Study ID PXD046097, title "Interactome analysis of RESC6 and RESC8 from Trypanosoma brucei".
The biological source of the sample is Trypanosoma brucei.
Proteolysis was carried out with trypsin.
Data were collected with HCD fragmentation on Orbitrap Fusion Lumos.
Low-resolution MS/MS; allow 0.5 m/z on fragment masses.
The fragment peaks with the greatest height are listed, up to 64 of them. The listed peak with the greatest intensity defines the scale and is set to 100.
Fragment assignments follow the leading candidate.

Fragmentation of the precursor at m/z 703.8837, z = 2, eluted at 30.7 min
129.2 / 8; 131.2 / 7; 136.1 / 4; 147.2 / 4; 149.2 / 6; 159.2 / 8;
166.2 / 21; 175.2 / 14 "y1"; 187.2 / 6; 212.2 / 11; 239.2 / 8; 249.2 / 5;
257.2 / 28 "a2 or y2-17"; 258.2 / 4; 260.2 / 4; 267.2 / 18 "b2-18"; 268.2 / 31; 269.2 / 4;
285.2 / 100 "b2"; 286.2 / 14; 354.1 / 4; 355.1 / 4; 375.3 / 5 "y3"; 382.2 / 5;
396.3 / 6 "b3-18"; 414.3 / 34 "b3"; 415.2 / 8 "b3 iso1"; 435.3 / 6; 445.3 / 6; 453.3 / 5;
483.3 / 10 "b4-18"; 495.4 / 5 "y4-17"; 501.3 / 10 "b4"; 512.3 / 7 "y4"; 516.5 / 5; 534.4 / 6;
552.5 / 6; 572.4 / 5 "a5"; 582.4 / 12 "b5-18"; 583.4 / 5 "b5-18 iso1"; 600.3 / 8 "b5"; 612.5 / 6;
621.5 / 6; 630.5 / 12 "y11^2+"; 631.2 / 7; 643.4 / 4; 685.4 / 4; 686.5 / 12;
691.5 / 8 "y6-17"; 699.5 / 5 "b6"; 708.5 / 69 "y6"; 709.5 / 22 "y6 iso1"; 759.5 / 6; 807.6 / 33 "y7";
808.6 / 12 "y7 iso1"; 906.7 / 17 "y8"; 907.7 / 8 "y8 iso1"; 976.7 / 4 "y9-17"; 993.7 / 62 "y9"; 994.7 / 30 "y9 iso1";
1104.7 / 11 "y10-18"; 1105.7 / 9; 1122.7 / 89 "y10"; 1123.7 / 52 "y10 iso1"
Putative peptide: FHESVVPVHTVR, probability 99%
Modified residues: none | Elemental formula: C64H99N19O17 | Protein: NAD-specific glutamate dehydrogenase (Tb09.160.4310, Q38EX6) | Position in protein: 197-208 | Precursor neutral mass: 1405.753 Da